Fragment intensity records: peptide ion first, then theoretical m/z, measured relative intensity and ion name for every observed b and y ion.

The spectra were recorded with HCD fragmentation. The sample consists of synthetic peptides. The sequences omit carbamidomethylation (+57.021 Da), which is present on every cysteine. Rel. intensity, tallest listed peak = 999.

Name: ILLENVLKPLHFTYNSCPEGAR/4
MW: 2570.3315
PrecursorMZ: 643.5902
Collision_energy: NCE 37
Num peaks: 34
175.119 105 y1
227.175 341 b2
246.156 12 y2
265.140 162 y5²⁺
303.178 243 y3
340.259 32 b3
345.155 19 y6²⁺
432.220 137 y4
469.302 20 b4
529.273 999 y5
583.345 22 b5
635.898 8 b11²⁺
682.413 41 b6
689.304 79 y6
719.812 38 y12²⁺
759.956 9 b13²⁺
776.336 85 y7
782.395 9 y20³⁺
795.497 8 b7
824.880 60 y14²⁺
888.928 35 y15²⁺
890.378 89 y8
898.509 8 b15²⁺
945.470 24 y16²⁺
995.004 12 y17²⁺
1052.026 14 y18²⁺
1053.442 75 y9
1070.567 8 b18²⁺
1116.547 13 y19²⁺
1154.490 87 y10
1270.788 9 b11
1301.558 65 y11
1438.617 19 y12
1648.754 36 y14

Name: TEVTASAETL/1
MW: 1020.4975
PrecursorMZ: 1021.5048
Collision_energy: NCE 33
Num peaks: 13
132.102 52 y1
231.098 999 b2
233.150 140 y2
330.166 443 b3
362.192 27 y3
431.214 237 b4
502.251 227 b5
520.261 11 y5
589.283 78 b6
660.320 58 b7
692.346 9 y7
789.362 28 b8
890.410 9 b9

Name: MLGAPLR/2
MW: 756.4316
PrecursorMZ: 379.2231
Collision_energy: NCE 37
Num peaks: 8
175.119 432 y1
245.132 60 b2
288.203 41 y2
302.153 52 b3
385.256 207 y3
456.293 78 y4
513.314 999 y5
626.398 290 y6

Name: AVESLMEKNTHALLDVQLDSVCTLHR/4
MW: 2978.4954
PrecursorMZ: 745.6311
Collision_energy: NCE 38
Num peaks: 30
171.113 595 b2
175.119 561 y1
300.155 168 b3
312.178 217 y2
343.674 112 y5²⁺
387.187 144 b4
393.208 59 y6²⁺
414.205 140 b11³⁺
425.262 153 y3
494.237 63 y8²⁺
500.271 57 b5
526.310 330 y4
620.803 142 b11²⁺
631.312 71 b6
656.322 283 b12²⁺
686.340 999 y5
712.864 216 b13²⁺
765.395 84 b21³⁺
769.406 72 b14²⁺
785.409 341 y6
826.919 768 b15²⁺
827.418 500 y21³⁺
872.441 577 y7
876.453 84 b16²⁺
940.483 69 b17²⁺
987.468 650 y8
1002.492 66 b9
1100.552 332 y9
1228.610 168 y10
1327.679 80 y11

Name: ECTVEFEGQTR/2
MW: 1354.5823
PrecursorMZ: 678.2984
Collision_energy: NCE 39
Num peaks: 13
175.119 364 y1
276.167 144 y2
290.081 231 b2
369.182 56 y6²⁺
391.128 77 b3
404.225 41 y3
461.247 797 y4
490.197 14 b4
590.289 379 y5
737.358 895 y6
866.400 999 y7
965.469 401 y8
1066.516 369 y9

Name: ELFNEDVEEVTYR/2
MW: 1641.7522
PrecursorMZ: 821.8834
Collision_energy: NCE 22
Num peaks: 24
175.119 111 y1
243.134 356 b2
338.182 224 y2
390.202 175 b3
439.230 846 y3
504.245 106 b4
538.298 292 y4
627.286 136 y10²⁺
633.288 229 b5
667.341 413 y5
700.820 900 y11²⁺
748.315 105 b6
757.362 66 y12²⁺
796.384 999 y6
847.383 147 b7
895.452 395 y7
976.426 64 b8
1010.479 962 y8
1105.468 79 b9
1139.521 416 y9
1204.537 160 b10
1253.564 582 y10
1305.584 39 b11
1400.633 278 y11

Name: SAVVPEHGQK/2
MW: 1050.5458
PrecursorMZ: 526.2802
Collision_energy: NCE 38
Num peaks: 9
147.113 56 y1
159.076 332 b2
258.145 689 b3
332.193 164 y3
348.177 246 y6²⁺
469.252 338 y4
598.294 75 y5
695.347 999 y6
794.416 196 y7